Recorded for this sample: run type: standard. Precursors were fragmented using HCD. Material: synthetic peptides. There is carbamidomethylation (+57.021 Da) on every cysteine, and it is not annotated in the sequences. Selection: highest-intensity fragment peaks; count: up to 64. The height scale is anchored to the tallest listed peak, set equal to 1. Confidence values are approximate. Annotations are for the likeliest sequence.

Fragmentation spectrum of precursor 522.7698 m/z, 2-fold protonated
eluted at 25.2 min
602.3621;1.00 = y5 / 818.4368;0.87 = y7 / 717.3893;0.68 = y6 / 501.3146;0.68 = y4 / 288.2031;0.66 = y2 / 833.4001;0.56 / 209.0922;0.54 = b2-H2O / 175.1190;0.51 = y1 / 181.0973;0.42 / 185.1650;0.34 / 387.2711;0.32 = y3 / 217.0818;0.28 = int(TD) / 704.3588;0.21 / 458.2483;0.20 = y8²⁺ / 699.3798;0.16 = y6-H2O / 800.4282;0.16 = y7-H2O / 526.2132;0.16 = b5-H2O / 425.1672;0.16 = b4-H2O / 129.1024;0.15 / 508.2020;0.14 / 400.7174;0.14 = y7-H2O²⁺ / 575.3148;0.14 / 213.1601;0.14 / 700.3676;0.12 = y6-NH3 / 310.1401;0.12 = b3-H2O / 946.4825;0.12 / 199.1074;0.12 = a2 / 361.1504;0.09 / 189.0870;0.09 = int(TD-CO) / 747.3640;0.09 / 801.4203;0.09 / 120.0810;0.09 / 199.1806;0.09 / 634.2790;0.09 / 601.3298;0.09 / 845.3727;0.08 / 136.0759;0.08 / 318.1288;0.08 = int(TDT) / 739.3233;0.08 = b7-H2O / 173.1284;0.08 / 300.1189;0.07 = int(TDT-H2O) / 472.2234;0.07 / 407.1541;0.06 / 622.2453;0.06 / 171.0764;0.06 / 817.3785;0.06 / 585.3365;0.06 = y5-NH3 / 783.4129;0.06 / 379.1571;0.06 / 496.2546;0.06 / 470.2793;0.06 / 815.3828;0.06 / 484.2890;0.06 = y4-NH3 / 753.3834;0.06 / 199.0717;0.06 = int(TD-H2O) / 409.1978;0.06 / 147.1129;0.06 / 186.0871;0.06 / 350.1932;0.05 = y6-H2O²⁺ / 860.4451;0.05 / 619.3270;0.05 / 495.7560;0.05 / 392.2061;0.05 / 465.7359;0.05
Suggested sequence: EPTDTNVLR (prob. 99%)
Precursor error: +0.3 ppm; Intensity explained: 64%; Neutral mass: 1043.525 Da
Probably co-isolated: VLEESELAR (2+), giving 213.1601: b2, 575.3148: y5, 704.3588: y6, 833.4001: y7, 946.4825: y8